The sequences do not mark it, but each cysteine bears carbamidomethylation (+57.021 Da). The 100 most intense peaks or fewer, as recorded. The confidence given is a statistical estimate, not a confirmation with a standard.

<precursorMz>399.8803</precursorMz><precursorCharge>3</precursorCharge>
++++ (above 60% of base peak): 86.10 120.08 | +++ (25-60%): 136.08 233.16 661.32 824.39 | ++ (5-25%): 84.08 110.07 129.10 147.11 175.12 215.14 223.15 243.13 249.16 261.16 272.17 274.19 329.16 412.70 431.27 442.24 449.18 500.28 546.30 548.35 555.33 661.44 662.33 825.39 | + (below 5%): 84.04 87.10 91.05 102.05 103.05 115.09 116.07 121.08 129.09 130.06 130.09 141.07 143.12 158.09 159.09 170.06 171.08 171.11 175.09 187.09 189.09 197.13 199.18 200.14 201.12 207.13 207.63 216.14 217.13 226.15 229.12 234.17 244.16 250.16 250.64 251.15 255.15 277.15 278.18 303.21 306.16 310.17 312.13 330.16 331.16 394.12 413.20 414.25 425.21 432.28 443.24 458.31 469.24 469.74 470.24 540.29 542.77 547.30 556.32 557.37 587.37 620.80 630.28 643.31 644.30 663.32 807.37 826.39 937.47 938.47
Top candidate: IFLYDDQKR
Match probability: 99%
PTMs: none; Formula: C55H84N14O16; Monoisotopic mass: 1196.6190 Da; Mass error: +0.1 ppm; Matched intensity: 63%; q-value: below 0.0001; Protein's organism: Mytilus edulis
Interpreted peaks: 84.04 = immonium Q-NH3 | 84.08 = immonium K-NH3 | 86.10 = immonium L/I | 87.10 = immonium L/I isotope | 120.08 = immonium F | 121.08 = immonium F isotope | 136.08 = immonium Y | 158.09 = y1-NH3+ | 175.12 = y1+ | 207.63 = y3-NH3++ | 233.16 = a2+ | 234.17 = a2+ isotope | 249.16 = internal LY-CO | 250.16 = internal LY-CO isotope | 261.16 = b2+ | 277.15 = internal LY | 303.21 = y2+ | 331.16 = y5++ | 394.12 = internal YDD | 412.70 = y6++ | 413.20 = y6++ isotope | 414.25 = y3-NH3+ | 431.27 = y3+ | 432.28 = y3+ isotope | 469.24 = y7++ | 469.74 = y7++ isotope | 470.24 = y7++ 2nd isotope | 542.77 = y8++ | 546.30 = y4+ | 547.30 = y4+ isotope | 643.31 = y5-H2O+ | 644.30 = y5-NH3+ | 661.32 = y5+ | 662.33 = y5+ isotope | 807.37 = y6-NH3+ | 824.39 = y6+ | 825.39 = y6+ isotope | 826.39 = y6+ 2nd isotope | 937.47 = y7+ | 938.47 = y7+ isotope

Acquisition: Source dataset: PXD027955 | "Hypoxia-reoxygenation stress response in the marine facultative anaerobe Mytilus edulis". Organism of origin: Mytilus edulis. Conditions of this sample: material: digestive gland mitochondria; extract: phosphoprotein enrichment; treatment: normoxic control. Digestion: trypsin. The data come from Q Exactive.